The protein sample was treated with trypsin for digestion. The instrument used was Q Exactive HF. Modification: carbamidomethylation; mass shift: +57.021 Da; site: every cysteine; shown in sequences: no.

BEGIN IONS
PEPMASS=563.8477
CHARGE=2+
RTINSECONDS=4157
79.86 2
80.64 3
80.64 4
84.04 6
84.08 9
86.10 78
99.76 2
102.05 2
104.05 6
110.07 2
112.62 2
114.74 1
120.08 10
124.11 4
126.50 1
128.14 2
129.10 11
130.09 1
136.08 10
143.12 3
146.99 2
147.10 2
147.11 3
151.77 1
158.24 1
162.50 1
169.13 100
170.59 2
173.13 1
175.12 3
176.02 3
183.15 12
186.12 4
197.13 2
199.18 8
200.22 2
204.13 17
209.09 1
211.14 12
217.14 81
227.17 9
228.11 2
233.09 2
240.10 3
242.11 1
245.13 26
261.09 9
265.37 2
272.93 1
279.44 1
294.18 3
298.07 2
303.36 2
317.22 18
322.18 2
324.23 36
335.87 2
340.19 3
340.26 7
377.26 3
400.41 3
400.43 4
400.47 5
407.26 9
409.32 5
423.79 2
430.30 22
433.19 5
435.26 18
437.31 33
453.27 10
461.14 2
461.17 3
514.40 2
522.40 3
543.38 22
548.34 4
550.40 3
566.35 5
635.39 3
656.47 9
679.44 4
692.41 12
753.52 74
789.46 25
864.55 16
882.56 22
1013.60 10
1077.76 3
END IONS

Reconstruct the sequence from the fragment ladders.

For precursor m/z 563.8477 and charge 2+: neutral mass 1125.681 Da.

y-ion ladder, read starting at the C-terminus, from H2O plus a proton (19.018):
y1 147.11: +128.09 = K
y2 204.13: +57.02 = G
y3 317.22: +113.09 = L/I
y4 430.30: +113.08 = L/I
y5 543.38: +113.08 = L/I
y6 656.47: +113.09 = L/I
y7 753.52: +97.05 = P
y8 882.56: +129.04 = E
y9 1013.60: +131.04 = M
Beyond the last y ion, up to the whole peptide (MH+): 113.09 = L/I

We match the spectrum to LMEPILLLGK, calculated mass 1125.683 Da. The masses do not tell L from I, so that choice is not read from the ladders.

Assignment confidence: high
Peak assignments: imm E-H2O = 84.04, imm K-NH3 = 84.08, imm L/I = 86.10, imm E = 102.05, imm M = 104.05, y1-H2O = 129.10, y1-NH3 = 130.09, y1 = 147.11, internal PI-CO = 183.15, y2-H2O = 186.12, internal IL-CO = 199.18, y2 = 204.13, internal PI = 211.14, a2 = 217.14, internal IL = 227.17, internal ME-CO = 233.09, b2 = 245.13, internal ME = 261.09, y3 = 317.22, internal EPI-H2O = 322.18, internal PIL = 324.23, internal EPI = 340.19, internal ILL = 340.26, y7++ = 377.26, y4 = 430.30, internal PILL = 437.31, internal EPIL = 453.27, y5 = 543.38, internal PILLL = 550.40, y6 = 656.47, y7 = 753.52, y8-H2O = 864.55, y8 = 882.56, y9 = 1013.60